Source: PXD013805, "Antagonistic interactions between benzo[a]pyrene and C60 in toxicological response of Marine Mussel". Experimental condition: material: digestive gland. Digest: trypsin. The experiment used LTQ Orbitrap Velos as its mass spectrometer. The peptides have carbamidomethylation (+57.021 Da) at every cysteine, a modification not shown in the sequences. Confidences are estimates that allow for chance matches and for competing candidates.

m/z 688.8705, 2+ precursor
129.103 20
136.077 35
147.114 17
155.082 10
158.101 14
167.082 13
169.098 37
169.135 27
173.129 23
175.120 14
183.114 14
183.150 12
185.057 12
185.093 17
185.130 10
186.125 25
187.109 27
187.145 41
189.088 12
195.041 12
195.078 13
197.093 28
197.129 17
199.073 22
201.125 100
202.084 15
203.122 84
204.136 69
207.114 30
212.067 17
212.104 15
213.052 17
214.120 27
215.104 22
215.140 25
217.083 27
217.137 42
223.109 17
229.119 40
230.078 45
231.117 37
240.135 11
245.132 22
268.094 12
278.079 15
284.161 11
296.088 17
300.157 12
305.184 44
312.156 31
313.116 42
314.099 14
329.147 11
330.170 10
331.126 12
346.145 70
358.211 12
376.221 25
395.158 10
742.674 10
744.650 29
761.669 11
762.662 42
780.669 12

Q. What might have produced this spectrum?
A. VNDTIMVDIATGK
Confidence: 99%

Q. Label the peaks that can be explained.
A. y1 147.114 | y2 204.136 | y3 305.184 | y4 376.221 | b2 214.120 | b3 329.147 | y1-18 129.103 | y2-17 187.109 | y4-18 358.211 | b2-17 197.093 | a2 186.125

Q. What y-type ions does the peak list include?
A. y1, y2, y3 and y4.

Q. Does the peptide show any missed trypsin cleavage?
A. There are none.